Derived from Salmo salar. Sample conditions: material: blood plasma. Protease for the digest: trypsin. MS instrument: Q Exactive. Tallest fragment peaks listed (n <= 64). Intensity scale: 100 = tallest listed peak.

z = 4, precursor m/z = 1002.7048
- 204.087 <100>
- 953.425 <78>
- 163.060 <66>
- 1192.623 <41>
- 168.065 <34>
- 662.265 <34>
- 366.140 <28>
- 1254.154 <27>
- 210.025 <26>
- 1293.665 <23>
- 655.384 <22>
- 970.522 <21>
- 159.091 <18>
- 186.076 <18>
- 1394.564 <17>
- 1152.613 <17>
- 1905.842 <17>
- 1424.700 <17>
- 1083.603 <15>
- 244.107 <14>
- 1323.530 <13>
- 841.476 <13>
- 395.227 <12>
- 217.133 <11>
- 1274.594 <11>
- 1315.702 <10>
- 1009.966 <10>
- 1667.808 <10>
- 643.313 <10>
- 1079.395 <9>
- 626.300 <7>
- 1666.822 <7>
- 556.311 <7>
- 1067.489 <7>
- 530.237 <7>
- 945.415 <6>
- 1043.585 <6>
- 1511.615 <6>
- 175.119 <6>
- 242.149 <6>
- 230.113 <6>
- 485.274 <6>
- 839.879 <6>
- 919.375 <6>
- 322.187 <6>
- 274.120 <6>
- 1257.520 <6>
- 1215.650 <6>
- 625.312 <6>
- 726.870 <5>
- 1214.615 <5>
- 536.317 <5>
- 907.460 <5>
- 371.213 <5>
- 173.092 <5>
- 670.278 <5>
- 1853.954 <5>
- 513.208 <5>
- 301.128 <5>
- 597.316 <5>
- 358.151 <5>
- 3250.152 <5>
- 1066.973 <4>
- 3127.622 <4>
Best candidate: NKEIAVSVEIMTPEN(HexNAc2Hex8)ITIFR with an M+1 precursor
Estimated confidence: very likely, 90%
Elemental formula: C166H276N28O82S
Calculated mass: 4005.8009 Da
Cleavages seen: 10 of 19
Peak annotations: 168.065 (oxonium HexNAc-2H2O), 175.119 (y1), 186.076 (oxonium HexNAc-H2O), 204.087 (oxonium HexNAc), 322.187 (y2), 366.140 (oxonium HexHexNAc), 485.274 (b4), 536.317 (y4), 556.311 (b5), 655.384 (b6), 841.476 (b8), 970.522 (b9), 1083.603 (b10), 1152.613 (Y0 2+), 1254.154 (Y1 2+), 1315.702 (b12)